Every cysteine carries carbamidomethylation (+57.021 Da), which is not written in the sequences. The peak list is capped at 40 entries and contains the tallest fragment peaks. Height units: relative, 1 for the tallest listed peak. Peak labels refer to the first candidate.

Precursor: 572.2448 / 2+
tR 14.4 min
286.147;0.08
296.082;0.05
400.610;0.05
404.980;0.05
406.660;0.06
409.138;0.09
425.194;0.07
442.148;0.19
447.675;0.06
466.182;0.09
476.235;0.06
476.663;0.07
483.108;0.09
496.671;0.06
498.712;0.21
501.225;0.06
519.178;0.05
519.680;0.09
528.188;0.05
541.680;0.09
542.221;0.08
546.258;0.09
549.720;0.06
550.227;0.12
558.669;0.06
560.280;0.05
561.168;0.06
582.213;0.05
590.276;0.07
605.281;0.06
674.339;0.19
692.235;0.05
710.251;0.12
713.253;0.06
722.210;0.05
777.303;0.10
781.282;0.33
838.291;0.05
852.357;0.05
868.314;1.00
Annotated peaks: 868.314 = y7, 781.282 = y6, 498.712 = y8²⁺, 710.251 = y5, 466.182 = y3, 692.235 = y5-H2O
Candidates, best first:
- FKSAEDCMR, 99%
Modifications: only the fixed ones
Elemental formula: C46H74N14O16S2
Theoretical neutral mass: 1142.4849 Da
Mass error: -8.6 ppm
Bonds covered: 5 of 8
Precursor neutral mass: 1142.475 Da
Peptide ends: one end was not made by the enzyme
Order taken from the database: E5-D6, C7-R9

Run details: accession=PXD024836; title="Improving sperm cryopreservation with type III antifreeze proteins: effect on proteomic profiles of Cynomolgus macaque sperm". Sample conditions: organism: Macaca fascicularis; material: sperm. Proteins were cut into peptides with trypsin. Measurements were performed with timsTOF Pro as the instrument.